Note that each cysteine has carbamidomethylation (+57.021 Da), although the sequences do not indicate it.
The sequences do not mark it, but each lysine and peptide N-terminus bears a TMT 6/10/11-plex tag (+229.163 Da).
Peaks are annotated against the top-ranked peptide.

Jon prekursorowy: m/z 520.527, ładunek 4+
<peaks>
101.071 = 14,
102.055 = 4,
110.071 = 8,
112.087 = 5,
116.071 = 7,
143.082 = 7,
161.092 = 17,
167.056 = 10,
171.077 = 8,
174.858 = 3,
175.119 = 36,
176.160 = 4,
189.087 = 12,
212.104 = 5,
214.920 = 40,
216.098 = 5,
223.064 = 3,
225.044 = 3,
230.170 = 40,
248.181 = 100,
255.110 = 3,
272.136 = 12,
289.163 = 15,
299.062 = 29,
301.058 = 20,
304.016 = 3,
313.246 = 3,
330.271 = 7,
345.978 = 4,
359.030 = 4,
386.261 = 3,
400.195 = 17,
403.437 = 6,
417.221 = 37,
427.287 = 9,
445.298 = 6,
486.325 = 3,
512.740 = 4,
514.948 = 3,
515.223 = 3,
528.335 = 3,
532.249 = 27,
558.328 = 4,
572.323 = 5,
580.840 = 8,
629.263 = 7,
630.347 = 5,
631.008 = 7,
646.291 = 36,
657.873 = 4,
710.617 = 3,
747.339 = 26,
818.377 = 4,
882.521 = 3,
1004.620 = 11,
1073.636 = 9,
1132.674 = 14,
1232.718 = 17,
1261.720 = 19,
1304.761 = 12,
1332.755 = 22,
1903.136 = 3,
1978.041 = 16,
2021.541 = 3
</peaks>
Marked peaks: 230.170 is tag ion, 417.221 is y3, 175.119 is y1, 646.291 is y5, 532.249 is y4, 747.339 is y6, 1332.755 is b8, 1261.720 is b7, 400.195 is y3-NH3, 289.163 is y2, 101.071 is Q immonium, 1132.674 is b6, 272.136 is y2-NH3, 1304.761 is a8, 1004.620 is b5, 629.263 is y5-NH3, 112.087 is R-NH3 immonium, 102.055 is E immonium, 818.377 is y7, 558.328 is b6-NH3^2+, 657.873 is b8-H2O^2+, 515.223 is y4-NH3
Suggested sequence: TSKQTQEATNDQNR
Confidence: 99%
Modifications: only the fixed ones
Formula: C78[13C]8H145N25[15N]2O32
Theoretical neutral mass: 2078.0758 Da
Matched intensity: 46%
Bond coverage: 9 of 13
Protein's organism: Homo sapiens
Stretches of unproven order: T1-T5

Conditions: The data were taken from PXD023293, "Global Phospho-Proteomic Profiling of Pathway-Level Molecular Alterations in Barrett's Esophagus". Source organism: Homo sapiens. Recorded for this sample: material: esophageal biopsy; multiplexed: Barrett's esophagus, paired adjacent normal and non-Barrett's control biopsies. The protein sample was treated with trypsin for digestion. Analysis was carried out on Q Exactive HF-X. Fragment m/z values are singly charged equivalents where a charge could be assigned, and as recorded otherwise.